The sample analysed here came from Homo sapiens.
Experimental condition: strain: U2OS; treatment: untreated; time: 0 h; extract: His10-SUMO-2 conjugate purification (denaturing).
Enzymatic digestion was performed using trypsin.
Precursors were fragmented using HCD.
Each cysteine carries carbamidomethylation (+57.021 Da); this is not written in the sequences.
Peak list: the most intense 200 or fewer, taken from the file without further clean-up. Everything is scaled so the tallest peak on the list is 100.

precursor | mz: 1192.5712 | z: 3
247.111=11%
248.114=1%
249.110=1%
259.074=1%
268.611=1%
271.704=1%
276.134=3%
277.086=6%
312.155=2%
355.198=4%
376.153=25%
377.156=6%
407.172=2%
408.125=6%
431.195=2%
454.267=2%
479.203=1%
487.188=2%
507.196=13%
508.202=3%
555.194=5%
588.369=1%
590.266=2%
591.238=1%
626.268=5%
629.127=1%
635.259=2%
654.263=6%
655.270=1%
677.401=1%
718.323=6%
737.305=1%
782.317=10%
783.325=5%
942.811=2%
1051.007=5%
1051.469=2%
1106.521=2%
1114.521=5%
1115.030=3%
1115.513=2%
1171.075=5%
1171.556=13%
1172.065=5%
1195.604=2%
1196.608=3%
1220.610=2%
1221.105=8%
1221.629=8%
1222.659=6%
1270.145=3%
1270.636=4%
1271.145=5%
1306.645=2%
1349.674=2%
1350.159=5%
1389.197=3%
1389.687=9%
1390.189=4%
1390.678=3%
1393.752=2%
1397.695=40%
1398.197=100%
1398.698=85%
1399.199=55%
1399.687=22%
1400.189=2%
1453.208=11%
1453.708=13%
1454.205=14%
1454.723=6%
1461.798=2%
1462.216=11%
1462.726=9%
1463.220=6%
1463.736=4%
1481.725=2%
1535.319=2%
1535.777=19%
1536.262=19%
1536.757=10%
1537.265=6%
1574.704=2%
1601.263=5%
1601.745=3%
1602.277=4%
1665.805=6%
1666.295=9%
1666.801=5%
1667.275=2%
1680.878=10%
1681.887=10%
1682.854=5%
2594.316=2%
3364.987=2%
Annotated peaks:
588.369,y5
1393.752,y12
1680.878,y15 +SLS
1114.521,y20^2+
1171.075,y21^2+ +L
1220.610,y22^2+ +V
1270.145,y23^2+ +V
1397.695,y26^2+ +PSA
247.111,b2 +VM(+15.99)
376.153,b3 +E
507.196,b4 +M
654.263,b5 +F
782.317,b6 +Q
1389.197,y26-NH3^2+
1453.208,y27-NH3^2+
312.155,b3-CH4SO
590.266,b5-CH4SO
718.323,b6-CH4SO
479.203,a4
626.268,a5
355.198,internal-PSAV
407.172,internal-MFQ
408.125,internal-M(+15.99)EM
454.267,internal-PSAVV
555.194,internal-M(+15.99)EMF
248.114,b2 isotope
377.156,b3 isotope
508.202,b4 isotope
655.270,b5 isotope
783.325,b6 isotope
1115.030,y20^2+ isotope
1270.636,y23^2+ isotope
1271.145,y23^2+ 2nd isotope
1398.197,y26^2+ isotope
1398.698,y26^2+ 2nd isotope
1399.199,y26^2+ 3rd isotope
1453.708,y27-NH3^2+ isotope
1454.205,y27-NH3^2+ 2nd isotope
1681.887,y15 isotope
Ranked matches: {"VM(+15.99)EMFQPSAVVLQCGSDSLSGDRLGCFNLTIK": "90%"}
Chemical formula: C152H247N41O50S4; Source protein: Histone deacetylase 1 (HDAC1, Q13547); Protein positions: 248-279; Taxon: Homo sapiens; Order taken from the database: V1-M2, P7-A9, Q13-D17, S18-S20, G21-F27, N28-K32